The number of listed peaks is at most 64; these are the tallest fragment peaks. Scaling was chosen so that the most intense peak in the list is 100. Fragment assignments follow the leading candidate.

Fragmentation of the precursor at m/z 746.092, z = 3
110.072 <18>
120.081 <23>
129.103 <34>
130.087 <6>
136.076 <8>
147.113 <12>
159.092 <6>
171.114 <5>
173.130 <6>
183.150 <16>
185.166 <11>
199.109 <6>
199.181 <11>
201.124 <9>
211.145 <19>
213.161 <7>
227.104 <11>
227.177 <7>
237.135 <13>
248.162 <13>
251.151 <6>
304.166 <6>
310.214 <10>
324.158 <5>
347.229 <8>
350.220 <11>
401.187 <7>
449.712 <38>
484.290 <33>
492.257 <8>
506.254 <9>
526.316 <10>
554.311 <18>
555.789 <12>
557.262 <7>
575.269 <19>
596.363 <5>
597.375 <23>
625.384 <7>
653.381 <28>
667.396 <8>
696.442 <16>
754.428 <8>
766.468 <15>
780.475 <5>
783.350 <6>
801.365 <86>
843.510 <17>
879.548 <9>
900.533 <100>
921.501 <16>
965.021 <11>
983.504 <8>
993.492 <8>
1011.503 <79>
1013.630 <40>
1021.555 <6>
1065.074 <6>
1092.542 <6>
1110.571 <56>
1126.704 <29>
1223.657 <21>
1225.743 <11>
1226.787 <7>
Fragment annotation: 147.113 is y1 +K | 248.162 is y2 +T | 347.229 is y3 +V | 484.290 is y4 +H | 597.375 is y5 +L | 696.442 is y6 +V | 843.510 is y7 +F | 900.533 is y8 +G | 1126.704 is y10 +LL | 575.269 is b5 | 801.365 is b7 +PE | 401.187 is b7 2+ | 449.712 is b8 2+ +P | 1011.503 is b9 +L | 506.254 is b9 2+ | 1110.571 is b10 +V | 555.789 is b10 2+ | 1223.657 is b11 +L | 129.103 is y1-H2O | 130.087 is y1-NH3 | 557.262 is b5-H2O | 783.350 is b7-H2O | 993.492 is b9-H2O | 983.504 is a9 | 171.114 is internal LG | 173.130 is internal VT-CO | 183.150 is internal PL-CO | 185.166 is internal LV-CO | 199.109 is internal TP | 199.181 is internal LL-CO | 201.124 is internal VT | 211.145 is internal PL | 213.161 is internal LV | 227.104 is internal PE | 227.177 is internal LL | 237.135 is internal HV | 251.151 is internal LH | 304.166 is internal GFV | 310.214 is internal PLV | 324.158 is internal PEP | 350.220 is internal VLH | 110.072 is imm H | 120.081 is imm F
Peptide call: KTEDTPEPLVLLGFVLHVTK (confident)
Molecular formula: C104H170N24O30; Intensity explained: 78%; Backbone bonds with an ion: 14 of 19; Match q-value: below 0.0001; Measured neutral mass: 2235.254 Da; Residues whose order the peaks leave open: K1-T5, P6-E7

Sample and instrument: Enzymatic digestion was performed using trypsin. Ion dissociation was performed by HCD.